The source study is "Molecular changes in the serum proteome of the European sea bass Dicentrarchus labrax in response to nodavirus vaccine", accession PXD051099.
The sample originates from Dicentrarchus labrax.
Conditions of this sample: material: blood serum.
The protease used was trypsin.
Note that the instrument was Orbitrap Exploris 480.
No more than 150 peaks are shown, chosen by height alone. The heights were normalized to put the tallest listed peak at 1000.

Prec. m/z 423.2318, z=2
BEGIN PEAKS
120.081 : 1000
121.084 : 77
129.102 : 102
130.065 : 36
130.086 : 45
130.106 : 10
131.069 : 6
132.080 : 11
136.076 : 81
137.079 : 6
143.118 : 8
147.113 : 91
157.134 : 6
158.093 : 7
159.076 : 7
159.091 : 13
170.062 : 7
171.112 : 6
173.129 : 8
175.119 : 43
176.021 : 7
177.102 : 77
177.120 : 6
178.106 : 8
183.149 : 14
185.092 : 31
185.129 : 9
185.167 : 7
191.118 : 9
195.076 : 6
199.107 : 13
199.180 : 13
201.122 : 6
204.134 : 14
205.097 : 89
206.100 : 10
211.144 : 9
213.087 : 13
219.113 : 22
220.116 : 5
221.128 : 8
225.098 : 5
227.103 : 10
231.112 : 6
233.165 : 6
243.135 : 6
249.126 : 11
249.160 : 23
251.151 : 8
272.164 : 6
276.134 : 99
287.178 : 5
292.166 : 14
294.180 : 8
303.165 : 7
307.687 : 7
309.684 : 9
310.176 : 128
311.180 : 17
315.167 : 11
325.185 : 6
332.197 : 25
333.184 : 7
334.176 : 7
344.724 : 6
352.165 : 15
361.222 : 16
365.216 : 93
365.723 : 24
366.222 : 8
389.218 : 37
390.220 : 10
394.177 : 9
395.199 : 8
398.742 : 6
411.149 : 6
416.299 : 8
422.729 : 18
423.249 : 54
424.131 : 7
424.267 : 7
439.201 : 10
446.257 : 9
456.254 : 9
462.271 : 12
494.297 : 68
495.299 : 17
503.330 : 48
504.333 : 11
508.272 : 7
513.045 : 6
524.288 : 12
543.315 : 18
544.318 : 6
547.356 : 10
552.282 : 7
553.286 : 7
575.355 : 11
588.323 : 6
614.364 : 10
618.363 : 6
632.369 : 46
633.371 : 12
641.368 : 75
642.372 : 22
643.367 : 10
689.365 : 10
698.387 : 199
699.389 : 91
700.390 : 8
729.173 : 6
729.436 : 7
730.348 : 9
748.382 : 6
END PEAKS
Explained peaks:
mz,ion
147.113,y1
310.176,y2
494.297,y4
641.368,y5
698.387,y6
205.097,b2
352.165,b3
129.102,y1-H2O
130.086,y1-NH3
292.166,y2-H2O
177.102,a2
157.134,int(AL-CO)
185.129,int(AL)
191.118,int(FA-CO)
219.113,int(FA)
276.134,int(GFA)
332.197,int(FAL)
389.218,int(GFAL)
120.081,F immonium
136.076,Y immonium
121.084,F immonium M+1
130.106,y1-H2O M+1
137.079,Y immonium M+1
178.106,a2 M+1
206.100,b2 M+1
220.116,int(FA) M+1
311.180,y2 M+1
390.220,int(GFAL) M+1
495.299,y4 M+1
642.372,y5 M+1
699.389,y6 M+1
700.390,y6 M+2
Best candidate: FGFALYK 98%
Formula: C44H60N8O9
Share of listed intensity explained: 71%
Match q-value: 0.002
Cleavage: one end was not made by the enzyme
Residues the ladder does not order: A4-L5